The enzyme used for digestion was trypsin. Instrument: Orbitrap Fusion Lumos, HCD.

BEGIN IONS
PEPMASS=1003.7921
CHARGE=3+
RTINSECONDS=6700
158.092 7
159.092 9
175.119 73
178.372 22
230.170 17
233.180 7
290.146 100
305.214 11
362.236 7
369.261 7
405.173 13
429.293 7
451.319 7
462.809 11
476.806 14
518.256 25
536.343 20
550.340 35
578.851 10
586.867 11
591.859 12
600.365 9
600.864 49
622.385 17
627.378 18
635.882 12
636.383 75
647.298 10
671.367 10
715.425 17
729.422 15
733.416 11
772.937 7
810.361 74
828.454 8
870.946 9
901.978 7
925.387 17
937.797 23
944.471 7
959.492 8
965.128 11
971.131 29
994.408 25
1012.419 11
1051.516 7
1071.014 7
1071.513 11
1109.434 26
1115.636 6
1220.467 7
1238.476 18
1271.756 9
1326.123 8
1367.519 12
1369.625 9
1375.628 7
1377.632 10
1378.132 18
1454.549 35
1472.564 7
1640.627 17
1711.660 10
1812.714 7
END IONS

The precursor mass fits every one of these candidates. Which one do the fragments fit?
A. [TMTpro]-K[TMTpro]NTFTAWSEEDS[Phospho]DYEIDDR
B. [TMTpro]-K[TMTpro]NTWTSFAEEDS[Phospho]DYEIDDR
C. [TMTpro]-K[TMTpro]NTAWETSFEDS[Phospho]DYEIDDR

Choose A, [TMTpro]-K[TMTpro]NTFTAWSEEDS[Phospho]DYEIDDR. Count of matched b and y ions: 17 for A, 12 for B and 11 for C.

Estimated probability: 99%
Annotation:
y1-NH3	158.092
imm. W	159.092
y1	175.119
y2	290.146
tag ion	305.214
b1++	369.261
y3	405.173
b3++	476.806
y4	518.256
b4++	550.340
b5-H2O++	591.859
b5++	600.864
b6-H2O++	627.378
b6++	636.383
y5	647.298
b7++	729.422
b8++	772.937
y6	810.361
b9-H2O++	828.454
b10++	901.978
y7	925.387
b11++	959.492
prec-H3PO4+++	971.131
y8-H3PO4	994.408
b13-H3PO4++	1051.516
y9-H3PO4	1109.434
y10-H3PO4	1238.476
b6	1271.756
y11-H3PO4	1367.519
y12-H3PO4	1454.549
y13-H3PO4	1640.627
y14-H3PO4	1711.660
y15-H3PO4	1812.714